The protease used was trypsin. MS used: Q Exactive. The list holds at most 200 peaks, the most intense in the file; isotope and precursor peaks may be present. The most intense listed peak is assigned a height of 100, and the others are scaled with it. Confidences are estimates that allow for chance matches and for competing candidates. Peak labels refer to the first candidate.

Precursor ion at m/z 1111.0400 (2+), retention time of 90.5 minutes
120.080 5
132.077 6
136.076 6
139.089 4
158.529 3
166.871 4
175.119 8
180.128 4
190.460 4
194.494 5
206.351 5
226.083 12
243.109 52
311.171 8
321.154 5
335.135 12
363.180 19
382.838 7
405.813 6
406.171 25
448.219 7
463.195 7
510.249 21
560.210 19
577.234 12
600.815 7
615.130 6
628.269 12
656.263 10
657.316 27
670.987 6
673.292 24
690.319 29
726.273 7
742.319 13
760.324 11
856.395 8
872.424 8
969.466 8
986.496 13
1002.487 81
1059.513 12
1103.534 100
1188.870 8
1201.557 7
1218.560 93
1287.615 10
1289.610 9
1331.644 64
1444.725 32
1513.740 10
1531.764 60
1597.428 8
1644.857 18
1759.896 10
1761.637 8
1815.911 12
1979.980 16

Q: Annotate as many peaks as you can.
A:
175.119 → y1
363.180 → y3
510.249 → y4
657.316 → y5
1002.487 → y8
1103.534 → y9
1218.560 → y10
1331.644 → y11
1444.725 → y12
1531.764 → y13
1644.857 → y14
1815.911 → y16
243.109 → b2
406.171 → b3
463.195 → b4
577.234 → b5
690.319 → b6
1513.740 → y13-H2O
226.083 → b2-NH3
560.210 → b5-NH3
673.292 → b6-NH3
760.324 → b7-NH3
872.424 → b8-H2O
986.496 → b9-NH3
335.135 → int. YGN
448.219 → int. YGNL
120.080 → imm F
136.076 → imm Y

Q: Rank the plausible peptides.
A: NQYGNLSLLDTPTFFFGMR
Certainty: 99%
Alternatives: none close

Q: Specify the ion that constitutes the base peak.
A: m/z 1103.534 is due to y9, that is, the last 9 residues (TPTFFFGMR), charge 1+.